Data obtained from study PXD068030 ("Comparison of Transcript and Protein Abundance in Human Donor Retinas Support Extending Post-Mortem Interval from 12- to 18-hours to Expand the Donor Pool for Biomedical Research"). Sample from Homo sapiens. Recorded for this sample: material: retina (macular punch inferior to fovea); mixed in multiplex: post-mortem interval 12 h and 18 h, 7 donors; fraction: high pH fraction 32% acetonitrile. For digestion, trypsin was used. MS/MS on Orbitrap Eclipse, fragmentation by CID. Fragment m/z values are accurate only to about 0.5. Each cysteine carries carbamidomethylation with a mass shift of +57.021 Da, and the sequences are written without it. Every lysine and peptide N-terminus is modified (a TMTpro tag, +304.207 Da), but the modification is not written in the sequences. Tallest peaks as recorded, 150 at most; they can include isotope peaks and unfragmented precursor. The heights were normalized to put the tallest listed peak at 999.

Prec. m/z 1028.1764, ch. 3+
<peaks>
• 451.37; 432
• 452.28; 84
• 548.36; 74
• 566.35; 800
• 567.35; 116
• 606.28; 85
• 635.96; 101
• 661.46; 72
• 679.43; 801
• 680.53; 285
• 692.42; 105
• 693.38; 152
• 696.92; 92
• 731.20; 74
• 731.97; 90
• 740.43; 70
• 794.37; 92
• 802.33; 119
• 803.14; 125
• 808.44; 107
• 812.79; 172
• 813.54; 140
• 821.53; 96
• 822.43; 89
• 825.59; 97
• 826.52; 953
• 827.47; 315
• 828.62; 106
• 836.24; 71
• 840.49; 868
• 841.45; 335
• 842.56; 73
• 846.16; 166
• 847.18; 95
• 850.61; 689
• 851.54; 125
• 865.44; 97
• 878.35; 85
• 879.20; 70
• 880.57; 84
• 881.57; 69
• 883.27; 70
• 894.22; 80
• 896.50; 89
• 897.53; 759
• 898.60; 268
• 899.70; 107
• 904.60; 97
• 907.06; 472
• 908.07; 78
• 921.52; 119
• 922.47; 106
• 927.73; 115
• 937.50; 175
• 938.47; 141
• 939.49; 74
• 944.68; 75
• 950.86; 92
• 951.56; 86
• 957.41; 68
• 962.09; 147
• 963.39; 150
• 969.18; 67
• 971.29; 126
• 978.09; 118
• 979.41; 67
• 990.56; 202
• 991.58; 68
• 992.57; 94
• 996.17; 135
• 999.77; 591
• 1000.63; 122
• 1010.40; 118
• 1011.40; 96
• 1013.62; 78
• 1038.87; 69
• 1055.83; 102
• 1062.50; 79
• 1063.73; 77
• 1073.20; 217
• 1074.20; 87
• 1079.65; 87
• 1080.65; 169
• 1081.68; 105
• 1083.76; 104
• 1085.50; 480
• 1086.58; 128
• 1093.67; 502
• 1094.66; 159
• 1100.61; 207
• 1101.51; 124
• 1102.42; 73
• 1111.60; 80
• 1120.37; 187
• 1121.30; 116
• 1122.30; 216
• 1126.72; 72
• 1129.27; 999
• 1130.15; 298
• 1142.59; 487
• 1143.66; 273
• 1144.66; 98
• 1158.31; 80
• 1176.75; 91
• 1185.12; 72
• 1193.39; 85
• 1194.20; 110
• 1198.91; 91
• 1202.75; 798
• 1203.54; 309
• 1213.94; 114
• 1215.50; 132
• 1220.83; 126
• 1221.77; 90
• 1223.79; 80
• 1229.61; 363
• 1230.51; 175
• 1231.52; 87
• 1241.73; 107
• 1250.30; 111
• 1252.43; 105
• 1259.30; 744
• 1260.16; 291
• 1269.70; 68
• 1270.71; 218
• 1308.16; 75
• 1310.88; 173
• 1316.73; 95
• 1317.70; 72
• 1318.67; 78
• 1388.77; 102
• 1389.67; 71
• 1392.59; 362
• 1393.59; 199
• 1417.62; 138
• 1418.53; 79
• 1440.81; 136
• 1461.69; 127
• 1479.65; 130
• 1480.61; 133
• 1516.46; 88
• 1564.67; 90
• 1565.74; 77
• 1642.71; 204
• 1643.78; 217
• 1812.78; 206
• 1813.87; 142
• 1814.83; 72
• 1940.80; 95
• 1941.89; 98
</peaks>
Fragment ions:
- 451.37: y1
- 566.35: y2
- 679.43: y3
- 826.52: y4
- 897.53: y5
- 1085.50: y7
- 1142.59: y8
- 1270.71: y9
- 635.96: y9 2+
- 692.42: y10 2+
- 1440.81: y11
- 802.33: y12 2+
- 846.16: y13 2+
- 927.73: y14 2+
- 1122.30: y17 2+
- 606.28: b2
- 693.38: b3
- 840.49: b4
- 937.50: b5
- 1100.61: b6
- 1229.61: b7
- 1392.59: b8
- 1479.65: b9
- 1642.71: b10
- 850.61: b11 2+
- 1812.78: b12
- 907.06: b12 2+
- 999.77: b14 2+
- 1093.67: b16 2+
- 1129.27: b17 2+
- 1202.75: b18 2+
- 1259.30: b19 2+
- 1316.73: b20 2+
- 548.36: y2-H2O
- 661.46: y3-H2O
- 1461.69: b9-H2O
- 962.09: b13-H2O 2+
- 452.28: y1 iso1
- 567.35: y2 iso1
- 680.53: y3 iso1
- 827.47: y4 iso1
- 841.45: b4 iso1
- 898.60: y5 iso1
- 1086.58: y7 iso1
- 1101.51: b6 iso1
- 1143.66: y8 iso1
- 1230.51: b7 iso1
- 1393.59: b8 iso1
- 1480.61: b9 iso1
- 1643.78: b10 iso1
- 1813.87: b12 iso1
Best hit: DWSFPYEYSYGLQGGMAFLDK - 0.99
Modified residues: only the fixed ones | Theoretical neutral mass: 3081.5079 Da | Precursor mass error: -0.2 ppm | Matched intensity: 62% | Bonds covered: 18 of 20 | Protein match: Atlastin-3 (ATL3, Q6DD88) | Location: 214-234 | Species: Homo sapiens | Neutral mass: 3081.507 Da | Order not fixed by the main ion series: D1-W2, G15-M16